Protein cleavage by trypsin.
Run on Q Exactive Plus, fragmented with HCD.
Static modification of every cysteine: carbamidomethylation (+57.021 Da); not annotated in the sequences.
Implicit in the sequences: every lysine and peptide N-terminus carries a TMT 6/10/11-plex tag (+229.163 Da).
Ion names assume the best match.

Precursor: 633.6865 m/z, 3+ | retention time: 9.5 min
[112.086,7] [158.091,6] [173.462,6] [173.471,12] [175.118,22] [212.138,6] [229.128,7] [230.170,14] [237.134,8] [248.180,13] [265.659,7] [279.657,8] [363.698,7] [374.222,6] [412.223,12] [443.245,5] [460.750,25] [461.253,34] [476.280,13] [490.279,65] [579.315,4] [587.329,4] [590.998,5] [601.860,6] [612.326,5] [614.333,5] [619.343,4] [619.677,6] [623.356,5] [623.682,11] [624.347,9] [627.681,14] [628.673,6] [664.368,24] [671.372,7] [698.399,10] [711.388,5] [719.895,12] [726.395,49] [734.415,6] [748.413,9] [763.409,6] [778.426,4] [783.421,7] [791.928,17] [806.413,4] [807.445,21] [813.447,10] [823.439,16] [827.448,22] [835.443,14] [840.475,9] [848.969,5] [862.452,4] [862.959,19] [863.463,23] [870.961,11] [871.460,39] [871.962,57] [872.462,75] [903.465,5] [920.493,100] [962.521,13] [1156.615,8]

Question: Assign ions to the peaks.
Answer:
* 112.09 = imm(R-17)
* 158.09 = y1-17
* 175.12 = y1
* 229.13 = y2-17
* 230.17 = intact tag
* 363.70 = y8(2+)
* 374.22 = b2
* 412.22 = y9(2+)
* 443.25 = b3-18
* 460.75 = y10(2+)
* 461.25 = b3
* 490.28 = b8(2+)
* 587.33 = b10(2+)
* 614.33 = y13-17(2+)
* 627.68 = prec-18(3+)
* 664.37 = b12(2+)
* 671.37 = y14(2+)
* 698.40 = a6
* 711.39 = y15-17(2+)
* 719.90 = y15(2+)
* 726.40 = b6
* 748.41 = b14(2+)
* 763.41 = y16(2+)
* 783.42 = b15-17(2+)
* 791.93 = b15(2+)
* 806.41 = y9-17
* 827.45 = b16(2+)
* 862.96 = b17(2+)
* 863.46 = b17(2+) M+1
* 903.47 = y10-17
* 920.49 = y10
* 962.52 = b8-17

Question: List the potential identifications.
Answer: GSSPPAPRPPPGPASAAR - probable